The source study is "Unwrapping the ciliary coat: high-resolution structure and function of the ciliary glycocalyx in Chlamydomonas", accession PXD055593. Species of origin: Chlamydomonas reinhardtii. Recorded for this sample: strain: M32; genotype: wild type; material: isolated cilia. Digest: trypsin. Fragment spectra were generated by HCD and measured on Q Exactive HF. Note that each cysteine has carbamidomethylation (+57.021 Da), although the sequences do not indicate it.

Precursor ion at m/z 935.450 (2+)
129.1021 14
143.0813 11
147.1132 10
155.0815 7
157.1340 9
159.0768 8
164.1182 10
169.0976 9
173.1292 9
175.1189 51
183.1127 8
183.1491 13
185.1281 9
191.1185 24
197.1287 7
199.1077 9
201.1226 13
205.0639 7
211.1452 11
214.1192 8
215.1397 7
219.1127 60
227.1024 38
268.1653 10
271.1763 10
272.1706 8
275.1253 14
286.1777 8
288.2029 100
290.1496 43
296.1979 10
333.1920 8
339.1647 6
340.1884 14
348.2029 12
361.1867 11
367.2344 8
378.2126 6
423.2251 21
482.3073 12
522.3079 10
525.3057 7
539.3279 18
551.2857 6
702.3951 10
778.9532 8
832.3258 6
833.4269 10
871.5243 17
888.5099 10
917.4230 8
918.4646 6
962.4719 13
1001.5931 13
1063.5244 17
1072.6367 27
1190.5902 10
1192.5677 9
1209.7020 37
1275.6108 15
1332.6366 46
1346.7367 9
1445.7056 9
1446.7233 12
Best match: FAAALGM(ox)ETEMYGPPLR (prob. 99%)
PTMs: oxidation on M7
Elemental formula: C83H128N20O25S2
Backbone bonds with an ion: 12 of 16
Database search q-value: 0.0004
Organism: Chlamydomonas reinhardtii
Neutral mass: 1868.885 Da
Order not fixed by the main ion series: F1-A2, L5-M7
Identified fragments:
ion	m/z
y1	175.1189
y2	288.2029
y4	482.3073
y5	539.3279
y6	702.3951
y7	833.4269
y8	962.4719
y9	1063.5244
y10	1192.5677
b2	219.1127
b3	290.1496
b4	361.1867
y2-NH3	271.1763
y5-NH3	522.3079
y11-CH4SO	1275.6108
y13-CH4SO	1445.7056
a2	191.1185
a4	333.1920
AA internal	143.0813
GP internal	155.0815
AL-CO internal	157.1340
PL-CO internal	183.1491
AL internal	185.1281
GM(ox) internal	205.0639
PL internal	211.1452
AAA internal	214.1192
Further peaks fit a co-eluting peptide: VTLPLHHALIGTTLDIR/2 at m/z 935.55, with b2 201.1226, y8 888.5099, y9 1001.5931, y10 1072.6367, y11 1209.7020